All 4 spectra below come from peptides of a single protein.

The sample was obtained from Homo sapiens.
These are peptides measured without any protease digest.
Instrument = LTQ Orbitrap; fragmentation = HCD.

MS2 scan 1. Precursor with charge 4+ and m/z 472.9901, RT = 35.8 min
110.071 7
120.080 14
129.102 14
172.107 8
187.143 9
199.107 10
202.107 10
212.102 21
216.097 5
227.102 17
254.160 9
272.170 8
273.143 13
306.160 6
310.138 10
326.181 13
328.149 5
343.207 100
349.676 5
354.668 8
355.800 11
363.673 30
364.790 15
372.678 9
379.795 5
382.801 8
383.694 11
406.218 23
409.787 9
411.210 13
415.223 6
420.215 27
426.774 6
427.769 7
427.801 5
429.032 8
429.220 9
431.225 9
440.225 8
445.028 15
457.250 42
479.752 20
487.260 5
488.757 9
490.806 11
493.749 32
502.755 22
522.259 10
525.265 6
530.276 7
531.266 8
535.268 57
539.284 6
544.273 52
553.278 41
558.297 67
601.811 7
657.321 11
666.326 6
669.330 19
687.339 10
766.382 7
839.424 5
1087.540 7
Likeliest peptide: EPHRHSIFTPETNPRA
P(correct): 99%
Alternatives: none
Assigned peaks:
110.071 7 Imm-H
120.080 14 Imm-F
129.102 14 unknown
172.107 8 y3++
187.143 9 unknown
199.107 10 a2+
202.107 10 unknown
212.102 21 NP internal
216.097 5 TN internal
227.102 17 b2+
254.160 9 PR internal
272.170 8 unknown
273.143 13 unknown
306.160 6 unknown
310.138 10 TPE-H2O internal
326.181 13 y3-NH3+
328.149 5 TPE internal
343.207 100 y3+
349.676 5 unknown
354.668 8 unknown
355.800 11 unknown
363.673 30 b6-H2O++
364.790 15 unknown
372.678 9 b6++
379.795 5 unknown
382.801 8 unknown
383.694 11 y7-H2O++
406.218 23 unknown
409.787 9 unknown
411.210 13 unknown
415.223 6 unknown
420.215 27 b7-H2O++
426.774 6 unknown
427.769 7 unknown
427.801 5 unknown
429.032 8 unknown
429.220 9 b7++
431.225 9 HRH internal
440.225 8 y4-NH3+
445.028 15 unknown
457.250 42 y4+
479.752 20 unknown
487.260 5 unknown
488.757 9 unknown
490.806 11 unknown
493.749 32 b8-H2O++
502.755 22 b8++
522.259 10 unknown
525.265 6 unknown
530.276 7 unknown
531.266 8 unknown
535.268 57 unknown
539.284 6 unknown
544.273 52 b9-H2O++
553.278 41 b9++
558.297 67 y5+
601.811 7 unknown
657.321 11 b5+
666.326 6 b11++
669.330 19 y6-H2O+
687.339 10 y6+
766.382 7 y7-H2O+
839.424 5 b7-H2O+
1087.540 7 b9-H2O+

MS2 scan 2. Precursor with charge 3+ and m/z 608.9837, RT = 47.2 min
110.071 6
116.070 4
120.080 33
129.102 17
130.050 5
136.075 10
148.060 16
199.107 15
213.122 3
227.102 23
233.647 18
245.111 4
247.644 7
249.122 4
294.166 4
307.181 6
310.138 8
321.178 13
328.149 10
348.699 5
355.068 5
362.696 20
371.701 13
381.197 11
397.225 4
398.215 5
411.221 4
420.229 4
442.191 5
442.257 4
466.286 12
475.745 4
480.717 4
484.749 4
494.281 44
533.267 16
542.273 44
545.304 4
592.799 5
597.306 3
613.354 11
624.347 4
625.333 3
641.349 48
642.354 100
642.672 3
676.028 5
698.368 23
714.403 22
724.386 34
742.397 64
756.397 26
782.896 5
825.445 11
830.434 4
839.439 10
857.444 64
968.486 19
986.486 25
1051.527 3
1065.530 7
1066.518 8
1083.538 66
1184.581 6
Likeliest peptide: RHSIFTPETNPRAGLE
P(correct): 99%
Alternatives: none
Assigned peaks:
110.071 6 Imm-H
116.070 4 unknown
120.080 33 Imm-F
129.102 17 unknown
130.050 5 y1-H2O+
136.075 10 unknown
148.060 16 y1+
199.107 15 TP internal
213.122 3 unknown
227.102 23 PE internal
233.647 18 unknown
245.111 4 unknown
247.644 7 b4++
249.122 4 FT internal
294.166 4 b2+
307.181 6 unknown
310.138 8 TPE-H2O internal
321.178 13 b5++
328.149 10 TPE internal
348.699 5 unknown
355.068 5 unknown
362.696 20 b6-H2O++
371.701 13 b6++
381.197 11 b3+
397.225 4 unknown
398.215 5 unknown
411.221 4 b7-H2O++
420.229 4 b7++
442.191 5 PETN internal
442.257 4 unknown
466.286 12 a4+
475.745 4 b8-H2O++
480.717 4 unknown
484.749 4 b8++
494.281 44 b4+
533.267 16 y10-H2O++
542.273 44 y10++
545.304 4 y5+
592.799 5 y11++
597.306 3 unknown
613.354 11 a5+
624.347 4 y6-H2O+
625.333 3 y6-NH3+
641.349 48 b5+
642.354 100 y6+
642.672 3 unknown
676.028 5 unknown
698.368 23 unknown
714.403 22 a6+
724.386 34 b6-H2O+
742.397 64 b6+
756.397 26 y7+
782.896 5 b14++
825.445 11 unknown
830.434 4 b15-H2O++
839.439 10 unknown
857.444 64 y8+
968.486 19 b8+
986.486 25 y9+
1051.527 3 b9-H2O+
1065.530 7 y10-H2O+
1066.518 8 y10-NH3+
1083.538 66 y10+
1184.581 6 y11+

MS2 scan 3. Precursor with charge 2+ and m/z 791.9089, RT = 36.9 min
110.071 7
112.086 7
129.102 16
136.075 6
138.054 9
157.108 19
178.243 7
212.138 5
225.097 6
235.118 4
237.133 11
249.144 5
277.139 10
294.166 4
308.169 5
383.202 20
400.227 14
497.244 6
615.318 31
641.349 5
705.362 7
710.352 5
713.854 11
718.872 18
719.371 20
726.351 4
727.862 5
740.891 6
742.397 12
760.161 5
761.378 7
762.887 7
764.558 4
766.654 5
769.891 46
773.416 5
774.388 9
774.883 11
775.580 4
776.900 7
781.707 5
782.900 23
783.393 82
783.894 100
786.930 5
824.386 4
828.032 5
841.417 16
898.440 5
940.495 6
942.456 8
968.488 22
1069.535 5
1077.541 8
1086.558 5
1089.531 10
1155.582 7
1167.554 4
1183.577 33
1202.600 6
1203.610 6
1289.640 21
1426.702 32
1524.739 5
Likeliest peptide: RHSIFTPETNPRAG
P(correct): 99%
Alternatives: none
Assigned peaks:
110.071 7 Imm-H
112.086 7 Imm-R-NH3
129.102 16 unknown
136.075 6 unknown
138.054 9 unknown
157.108 19 unknown
178.243 7 unknown
212.138 5 unknown
225.097 6 HS internal
235.118 4 unknown
237.133 11 unknown
249.144 5 unknown
277.139 10 b2-NH3+
294.166 4 b2+
308.169 5 unknown
383.202 20 y4-NH3+
400.227 14 y4+
497.244 6 y5-NH3+
615.318 31 y6+
641.349 5 b5+
705.362 7 unknown
710.352 5 b12-NH3++
713.854 11 y13++
718.872 18 b12++
719.371 20 b12++ M+1
726.351 4 y7-H2O+
727.862 5 unknown
740.891 6 unknown
742.397 12 b6+
760.161 5 unknown
761.378 7 unknown
762.887 7 unknown
764.558 4 unknown
766.654 5 unknown
769.891 46 unknown
773.416 5 unknown
774.388 9 unknown
774.883 11 unknown
775.580 4 unknown
776.900 7 unknown
781.707 5 unknown
782.900 23 precursor-H2O++
783.393 82 precursor-NH3++
783.894 100 precursor-NH3++ M+1
786.930 5 unknown
824.386 4 y8-NH3+
828.032 5 unknown
841.417 16 y8+
898.440 5 unknown
940.495 6 a8+
942.456 8 y9+
968.488 22 b8+
1069.535 5 b9+
1077.541 8 unknown
1086.558 5 unknown
1089.531 10 y10+
1155.582 7 a10+
1167.554 4 unknown
1183.577 33 b10+
1202.600 6 y11+
1203.610 6 y11+ M+1
1289.640 21 y12+
1426.702 32 y13+
1524.739 5 unknown

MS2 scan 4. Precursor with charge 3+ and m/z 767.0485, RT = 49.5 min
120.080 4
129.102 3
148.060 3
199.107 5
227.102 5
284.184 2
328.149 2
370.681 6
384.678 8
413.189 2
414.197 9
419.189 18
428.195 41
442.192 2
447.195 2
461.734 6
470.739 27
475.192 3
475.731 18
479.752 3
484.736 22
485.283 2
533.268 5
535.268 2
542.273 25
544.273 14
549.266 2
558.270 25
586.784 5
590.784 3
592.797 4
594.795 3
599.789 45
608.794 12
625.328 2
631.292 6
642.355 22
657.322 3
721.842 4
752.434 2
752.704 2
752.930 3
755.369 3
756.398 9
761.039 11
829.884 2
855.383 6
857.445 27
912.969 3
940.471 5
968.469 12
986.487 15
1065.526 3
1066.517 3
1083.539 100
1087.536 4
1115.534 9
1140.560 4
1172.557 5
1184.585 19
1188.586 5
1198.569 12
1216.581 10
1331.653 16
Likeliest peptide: [-17.0265]-QEPHRHSIFTPETNPRAGLE
P(correct): 99%
Alternatives: none
Assigned peaks:
120.080 4 Imm-F
129.102 3 unknown
148.060 3 y1+
199.107 5 TP internal
227.102 5 EP internal
284.184 2 unknown
328.149 2 TPE internal
370.681 6 unknown
384.678 8 b6++
413.189 2 unknown
414.197 9 unknown
419.189 18 b7-H2O++
428.195 41 b7++
442.192 2 PETN internal
447.195 2 a4+
461.734 6 unknown
470.739 27 unknown
475.192 3 b4+
475.731 18 b8-H2O++
479.752 3 unknown
484.736 22 b8++
485.283 2 unknown
533.268 5 y10-H2O++
535.268 2 unknown
542.273 25 y10++
544.273 14 unknown
549.266 2 b9-H2O++
558.270 25 b9++
586.784 5 unknown
590.784 3 unknown
592.797 4 y11++
594.795 3 unknown
599.789 45 b10-H2O++
608.794 12 b10++
625.328 2 y6-NH3+
631.292 6 b5+
642.355 22 y6+
657.322 3 b11++
721.842 4 b12++
752.434 2 unknown
752.704 2 unknown
752.930 3 unknown
755.369 3 unknown
756.398 9 y7+
761.039 11 precursor-H2O+++
829.884 2 unknown
855.383 6 b7+
857.445 27 y8+
912.969 3 y16++
940.471 5 a8+
968.469 12 b8+
986.487 15 y9+
1065.526 3 y10-H2O+
1066.517 3 y10-NH3+
1083.539 100 y10+
1087.536 4 a9+
1115.534 9 b9+
1140.560 4 unknown
1172.557 5 unknown
1184.585 19 y11+
1188.586 5 a10+
1198.569 12 b10-H2O+
1216.581 10 b10+
1331.653 16 y12+

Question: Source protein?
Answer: Plasminogen (PLG, P00747).

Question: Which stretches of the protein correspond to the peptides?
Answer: QEPHRHSIFTPETNPRAGLE (508-527), EPHRHSIFTPETNPRA (509-524), RHSIFTPETNPRAG (512-525), RHSIFTPETNPRAGLE (512-527).

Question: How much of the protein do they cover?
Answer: The protein has 810 residues and they cover 20 of them (2%).